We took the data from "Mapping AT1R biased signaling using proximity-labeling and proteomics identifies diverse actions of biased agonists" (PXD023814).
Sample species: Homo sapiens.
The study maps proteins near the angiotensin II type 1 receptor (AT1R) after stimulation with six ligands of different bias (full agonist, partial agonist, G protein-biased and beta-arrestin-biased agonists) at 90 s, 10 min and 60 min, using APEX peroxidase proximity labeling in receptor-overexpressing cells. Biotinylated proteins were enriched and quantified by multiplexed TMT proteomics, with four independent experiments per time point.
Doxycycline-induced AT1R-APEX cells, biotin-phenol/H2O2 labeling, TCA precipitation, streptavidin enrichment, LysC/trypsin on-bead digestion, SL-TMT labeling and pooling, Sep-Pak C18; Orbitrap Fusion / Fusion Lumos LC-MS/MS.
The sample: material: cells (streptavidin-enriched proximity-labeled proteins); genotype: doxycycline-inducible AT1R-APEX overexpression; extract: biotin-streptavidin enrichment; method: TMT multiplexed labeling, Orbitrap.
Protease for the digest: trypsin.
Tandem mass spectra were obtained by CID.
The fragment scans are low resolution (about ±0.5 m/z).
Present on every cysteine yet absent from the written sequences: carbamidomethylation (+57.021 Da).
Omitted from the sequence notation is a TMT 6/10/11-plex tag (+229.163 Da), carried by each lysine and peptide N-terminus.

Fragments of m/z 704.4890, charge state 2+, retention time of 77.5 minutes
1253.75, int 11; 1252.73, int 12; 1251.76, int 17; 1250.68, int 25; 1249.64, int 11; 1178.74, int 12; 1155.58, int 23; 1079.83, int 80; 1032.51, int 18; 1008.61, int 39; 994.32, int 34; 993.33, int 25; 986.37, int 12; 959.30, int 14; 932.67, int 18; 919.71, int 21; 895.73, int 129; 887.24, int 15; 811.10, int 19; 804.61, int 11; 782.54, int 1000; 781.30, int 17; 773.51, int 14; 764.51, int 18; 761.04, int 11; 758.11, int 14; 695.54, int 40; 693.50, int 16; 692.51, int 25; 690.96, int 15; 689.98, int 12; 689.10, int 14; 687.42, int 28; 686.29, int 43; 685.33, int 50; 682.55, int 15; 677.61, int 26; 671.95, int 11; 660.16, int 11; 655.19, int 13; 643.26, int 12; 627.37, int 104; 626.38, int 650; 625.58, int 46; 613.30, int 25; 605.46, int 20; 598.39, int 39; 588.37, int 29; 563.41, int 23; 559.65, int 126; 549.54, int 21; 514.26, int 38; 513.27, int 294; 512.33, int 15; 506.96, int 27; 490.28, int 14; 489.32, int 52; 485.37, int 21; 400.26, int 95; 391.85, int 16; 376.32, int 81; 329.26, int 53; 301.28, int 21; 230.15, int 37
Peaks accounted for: a1 = 301.28, b1 = 329.26, y1 = 376.32, b2 = 400.26, a3 = 485.37, y2 = 489.32, y2 13C = 490.28, b3 = 513.27, b3 13C = 514.26, y3 = 588.37, a4 = 598.39, b4 = 626.38, b4 13C = 627.37, y4 = 685.33, y5 = 782.54, y6 = 895.73, b7 = 919.71, y7 = 1008.61, y8 = 1079.83
Top candidate: VALLPPVLK
Reliability: 99%
Error: +0.3 ppm
Explained intensity: 74%
Backbone bonds with an ion: 8 of 8
From protein: F-actin-uncapping protein LRRC16A (CARMIL1, Q5VZK9)
Residues: 1294-1302
Protein's organism: Homo sapiens
Stretches of unproven order: none